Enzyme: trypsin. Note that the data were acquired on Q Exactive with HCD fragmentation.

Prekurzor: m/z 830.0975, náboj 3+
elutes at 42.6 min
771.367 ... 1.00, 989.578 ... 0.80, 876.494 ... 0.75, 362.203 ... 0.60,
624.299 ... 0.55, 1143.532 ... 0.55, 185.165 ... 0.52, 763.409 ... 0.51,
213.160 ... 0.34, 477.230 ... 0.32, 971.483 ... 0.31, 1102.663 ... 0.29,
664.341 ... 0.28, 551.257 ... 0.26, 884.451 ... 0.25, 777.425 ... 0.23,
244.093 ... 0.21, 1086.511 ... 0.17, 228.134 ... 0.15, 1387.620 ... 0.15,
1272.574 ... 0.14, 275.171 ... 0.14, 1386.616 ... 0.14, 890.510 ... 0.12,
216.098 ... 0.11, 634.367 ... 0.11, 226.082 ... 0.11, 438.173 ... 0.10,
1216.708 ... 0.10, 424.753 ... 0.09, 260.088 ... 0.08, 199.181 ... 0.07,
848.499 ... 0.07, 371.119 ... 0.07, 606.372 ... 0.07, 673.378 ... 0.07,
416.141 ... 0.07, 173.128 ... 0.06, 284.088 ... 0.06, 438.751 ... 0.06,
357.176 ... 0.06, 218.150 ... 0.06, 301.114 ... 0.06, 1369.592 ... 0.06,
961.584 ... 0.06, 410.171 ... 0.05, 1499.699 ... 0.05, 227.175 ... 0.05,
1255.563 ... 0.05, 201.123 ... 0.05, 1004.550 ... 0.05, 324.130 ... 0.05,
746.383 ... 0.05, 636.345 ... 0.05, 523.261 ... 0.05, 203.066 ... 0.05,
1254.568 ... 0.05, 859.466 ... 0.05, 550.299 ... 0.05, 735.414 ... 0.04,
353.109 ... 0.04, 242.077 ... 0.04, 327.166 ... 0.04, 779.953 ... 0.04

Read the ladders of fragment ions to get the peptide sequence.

The precursor sits at m/z 830.0975 with charge 3+, so the neutral mass is 2487.271 Da.

For the y series, read from the C-terminus and start from water plus a proton (19.018):
y2 218.150: +199.132 = a gap, perhaps A + K
y3 275.171: +57.021 = G
y4 362.203: +87.032 = S
y5 477.230: +115.027 = D
y6 624.299: +147.069 = F
y7 771.367: +147.068 = F
y8 884.451: +113.084 = L/I
y9 971.483: +87.032 = S
y10 1086.511: +115.028 = D
y11 1143.532: +57.021 = G
y12 1272.574: +129.042 = E
y13 1386.616: +114.042 = N
y14 1499.699: +113.083 = L/I
From the last y ion to the whole peptide (MH+): 988.58 = a gap, not read here

Here is the b series, read from the N-terminus and starting from a proton (1.007):
b2 213.160: +212.153 = a gap, perhaps L/I + V
b? 634.367: +421.207 = a gap, not read here
b? 763.409: +129.042 = E
b? 876.494: +113.085 = L/I
b? 989.578: +113.084 = L/I
b? 1102.663: +113.085 = L/I
b? 1216.708: +114.045 = N

These steps get as far as [gap 212.153][gap 421.207]ELLLNEGDSLFFDSG[gap 199.132], leaving the gaps open. L stands for leucine or isoleucine, which have the same mass.

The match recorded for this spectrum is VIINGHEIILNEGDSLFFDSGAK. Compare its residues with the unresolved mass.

212.153 = VI (calculated 212.152)
421.207 = INGH (calculated 421.207)
199.132 = AK (calculated 199.132)
Peptide mass: 2487.265 Da (calculated).

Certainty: high
Peak labels: 771.367 [y7], 989.578 [b9], 876.494 [b8], 362.203 [y4], 624.299 [y6], 1143.532 [y11], 185.165 [a2], 763.409 [b7], 213.160 [b2], 477.230 [y5], 971.483 [y9], 1102.663 [b10], 884.451 [y8], 244.093 [int. NE], 1086.511 [y10], 228.134 [int. IN], 1387.620 [y13 isotope], 1272.574 [y12], 275.171 [y3], 1386.616 [y13], 216.098 [int. SGA], 634.367 [b6], 226.082 [int. NE-H2O], 438.173 [int. NGHE], 1216.708 [b11], 260.088 [int. GDS], 199.181 [int. II-CO], 848.499 [a8], 606.372 [a6], 673.378 [b12++], 416.141 [int. NEGD], 438.751 [b8++], 357.176 [int. LNE], 218.150 [y2], 301.114 [int. NEG], 1369.592 [y13-NH3], 961.584 [a9], 410.171 [int. FFD], 1499.699 [y14], 227.175 [int. II], 1255.563 [y12-H2O isotope], 201.123 [y2-NH3], 324.130 [int. GHE], 746.383 [b7-NH3], 203.066 [int. DS], 1254.568 [y12-H2O], 859.466 [b16++], 735.414 [a7], 242.077 [int. GDS-H2O]